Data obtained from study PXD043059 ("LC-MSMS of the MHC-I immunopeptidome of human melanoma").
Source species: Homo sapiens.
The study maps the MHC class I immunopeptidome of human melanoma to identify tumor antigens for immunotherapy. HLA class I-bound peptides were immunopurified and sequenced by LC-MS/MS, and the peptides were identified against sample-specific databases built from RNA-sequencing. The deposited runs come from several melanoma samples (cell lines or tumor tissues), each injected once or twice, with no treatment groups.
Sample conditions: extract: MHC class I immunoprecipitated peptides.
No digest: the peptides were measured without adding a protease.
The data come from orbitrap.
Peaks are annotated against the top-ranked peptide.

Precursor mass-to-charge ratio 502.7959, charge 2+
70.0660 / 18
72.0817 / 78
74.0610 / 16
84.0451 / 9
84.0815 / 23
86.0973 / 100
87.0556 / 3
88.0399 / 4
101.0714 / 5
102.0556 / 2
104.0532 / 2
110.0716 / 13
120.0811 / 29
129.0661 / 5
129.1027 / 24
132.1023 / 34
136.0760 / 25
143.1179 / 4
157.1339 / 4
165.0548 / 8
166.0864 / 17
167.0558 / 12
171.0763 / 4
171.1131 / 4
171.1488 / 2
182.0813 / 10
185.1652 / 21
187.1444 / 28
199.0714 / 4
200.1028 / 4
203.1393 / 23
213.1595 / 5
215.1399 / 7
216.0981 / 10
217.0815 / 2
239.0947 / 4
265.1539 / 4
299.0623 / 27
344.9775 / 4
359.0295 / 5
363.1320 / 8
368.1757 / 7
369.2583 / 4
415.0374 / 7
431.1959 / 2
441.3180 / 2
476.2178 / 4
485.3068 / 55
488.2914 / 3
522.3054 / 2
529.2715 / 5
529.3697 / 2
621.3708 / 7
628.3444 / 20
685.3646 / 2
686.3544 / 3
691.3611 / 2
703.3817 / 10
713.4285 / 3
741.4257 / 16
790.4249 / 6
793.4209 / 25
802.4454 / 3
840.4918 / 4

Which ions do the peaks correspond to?
immonium V: 72.0817
a(1): 74.0610
immonium K-NH3: 84.0815
immonium L/I: 86.0973
immonium N: 87.0556
immonium M: 104.0532
y(1): 132.1023
b(2)-NH3: 199.0714
y(2): 203.1393
b(2): 216.0981
b(3): 363.1320
b(4): 476.2178
int(M[Oxidation]LKV): 488.2914
y(5): 529.3697
b(6)-H2O: 685.3646
b(6)-NH3: 686.3544
b(6): 703.3817
b(7): 802.4454

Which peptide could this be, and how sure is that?
1) TNM[Oxidation]LKVVAL (99%)

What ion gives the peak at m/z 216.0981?
The peak at m/z 216.0981 is b(2): the first 2 residues (TN), charge 1+.

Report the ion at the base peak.
The peak at m/z 86.0973 is immonium L/I: the immonium ion of leucine or isoleucine.

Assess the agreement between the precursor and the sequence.
+3.6 ppm, based on a calculated m/z of 502.7941.